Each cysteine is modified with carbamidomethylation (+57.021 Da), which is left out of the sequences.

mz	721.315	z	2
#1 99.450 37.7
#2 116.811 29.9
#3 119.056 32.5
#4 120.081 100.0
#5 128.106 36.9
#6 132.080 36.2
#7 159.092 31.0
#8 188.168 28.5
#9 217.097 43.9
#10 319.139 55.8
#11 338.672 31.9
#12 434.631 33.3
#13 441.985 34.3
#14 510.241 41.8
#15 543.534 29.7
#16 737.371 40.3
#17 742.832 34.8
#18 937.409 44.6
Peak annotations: 510.241: y4+, 937.409: y8+, 319.139: b3+ +FNG, 120.081: immonium F, 159.092: immonium W
Call: FNGWTNPDMMTK (prob. 90%)
Modifications: none; Explained intensity: 38%; Bonds covered: 3 of 11; Source protein: Serpin B6 (LOC115569722, A0A671Z2S3); Protein positions: 321-332; Organism: Sparus aurata; Neutral mass: 1440.615 Da

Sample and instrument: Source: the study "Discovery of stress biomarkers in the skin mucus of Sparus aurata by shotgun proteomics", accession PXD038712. The sample comes from Sparus aurata. Conditions of this sample: material: skin mucus; treatment: hypoxia. Digested with trypsin. For these measurements the instrument was Q Exactive.